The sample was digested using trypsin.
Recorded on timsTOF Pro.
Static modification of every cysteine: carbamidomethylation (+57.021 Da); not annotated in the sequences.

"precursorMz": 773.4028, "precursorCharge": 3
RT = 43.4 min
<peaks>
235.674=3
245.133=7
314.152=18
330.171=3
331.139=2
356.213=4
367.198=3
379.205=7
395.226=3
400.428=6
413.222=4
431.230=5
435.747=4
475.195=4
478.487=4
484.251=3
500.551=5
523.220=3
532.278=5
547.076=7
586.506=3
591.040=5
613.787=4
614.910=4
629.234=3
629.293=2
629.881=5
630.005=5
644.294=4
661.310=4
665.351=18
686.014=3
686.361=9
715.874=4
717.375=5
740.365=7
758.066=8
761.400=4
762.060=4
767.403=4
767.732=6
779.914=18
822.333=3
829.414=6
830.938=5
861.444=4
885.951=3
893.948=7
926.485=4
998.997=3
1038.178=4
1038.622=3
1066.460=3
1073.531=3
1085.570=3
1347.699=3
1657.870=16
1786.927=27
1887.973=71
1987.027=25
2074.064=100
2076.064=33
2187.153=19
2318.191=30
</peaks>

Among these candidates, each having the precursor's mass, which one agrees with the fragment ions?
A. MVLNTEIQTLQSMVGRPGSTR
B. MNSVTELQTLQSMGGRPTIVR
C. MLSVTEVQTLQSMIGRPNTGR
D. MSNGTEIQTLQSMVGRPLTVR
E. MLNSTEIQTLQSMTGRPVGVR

Candidate C. b and y ions matched in the spectrum: 1 for A, 1 for B, 16 for C, 1 for D and 3 for E.

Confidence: almost certain
Assigned peaks: b2+ (245.133) | b3-H2O+ (314.152) | y7++ (379.205) | b4-H2O+ (413.222) | b4+ (431.230) | y8++ (435.747) | b5+ (532.278) | b6+ (661.310) | y12++ (665.351) | y13++ (715.874) | parent-H2O+++ (767.403) | parent-NH3+++ (767.732) | y14++ (779.914) | y16++ (893.948) | b10-NH3+ (1085.570) | y15+ (1657.870) | y16+ (1786.927) | y17+ (1887.973) | y18+ (1987.027) | y19+ (2074.064) | y20+ (2187.153) | parent+ (2318.191)